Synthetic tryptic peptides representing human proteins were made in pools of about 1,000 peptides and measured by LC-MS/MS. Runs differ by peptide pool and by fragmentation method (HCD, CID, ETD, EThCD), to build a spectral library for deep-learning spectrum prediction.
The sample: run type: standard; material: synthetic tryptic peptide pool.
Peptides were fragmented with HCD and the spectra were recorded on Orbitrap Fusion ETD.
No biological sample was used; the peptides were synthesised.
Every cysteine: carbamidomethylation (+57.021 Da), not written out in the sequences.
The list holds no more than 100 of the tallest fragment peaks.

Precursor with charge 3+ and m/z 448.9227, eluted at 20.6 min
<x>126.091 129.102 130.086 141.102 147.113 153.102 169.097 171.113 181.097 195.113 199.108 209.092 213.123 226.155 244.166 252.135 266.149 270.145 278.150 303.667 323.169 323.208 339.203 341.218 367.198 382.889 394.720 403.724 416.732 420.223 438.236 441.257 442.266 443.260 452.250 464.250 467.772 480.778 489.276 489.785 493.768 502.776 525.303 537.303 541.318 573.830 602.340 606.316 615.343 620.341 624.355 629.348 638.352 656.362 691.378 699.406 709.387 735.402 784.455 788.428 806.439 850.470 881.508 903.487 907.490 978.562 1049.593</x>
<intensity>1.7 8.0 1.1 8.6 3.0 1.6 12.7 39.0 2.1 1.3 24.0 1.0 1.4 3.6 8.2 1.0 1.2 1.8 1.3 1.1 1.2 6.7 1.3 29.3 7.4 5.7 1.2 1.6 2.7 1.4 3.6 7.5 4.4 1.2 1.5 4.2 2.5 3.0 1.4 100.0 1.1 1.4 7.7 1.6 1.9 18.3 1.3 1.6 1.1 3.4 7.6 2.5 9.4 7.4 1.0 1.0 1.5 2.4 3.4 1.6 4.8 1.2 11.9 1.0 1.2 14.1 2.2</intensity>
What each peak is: 129.102 is y1-H2O, 130.086 is y1-NH3, 141.102 is PA-CO internal, 147.113 is y1, 169.097 is PA internal, 171.113 is y3^2, 181.097 is b2-H2O, 195.113 is PP internal, 199.108 is b2, 213.123 is y4-NH3^2, 226.155 is y2-H2O, 244.166 is y2, 252.135 is TPA-H2O internal, 266.149 is PAP internal, 270.145 is TPA internal, 278.150 is b3-H2O, 323.208 is y3-H2O, 339.203 is a4, 341.218 is y3, 367.198 is b4, 382.889 is y11^3, 438.236 is PPKD internal, 441.257 is y8^2, 442.266 is y4, 452.250 is b9^2, 464.250 is b5, 480.778 is y9-H2O^2, 489.785 is y9^2, 493.768 is b10-H2O^2, 502.776 is b10^2, 525.303 is y10^2, 537.303 is PPKDV internal, 573.830 is y11^2, 606.316 is PAPPKD internal, 615.343 is y12-H2O^2, 624.355 is y12^2, 638.352 is y6-H2O, 656.362 is y6, 784.455 is y7, 881.508 is y8, 903.487 is b9, 978.562 is y9, 1049.593 is y10
Putative peptide: PTPAPPKDVTPPK (confidence 99%)
Formula: C62H101N15O18; Precursor mass error: +1.0 ppm; Backbone bonds with an ion: 11 of 12; Measured neutral mass: 1343.746 Da; Cleavage: one end was not made by the enzyme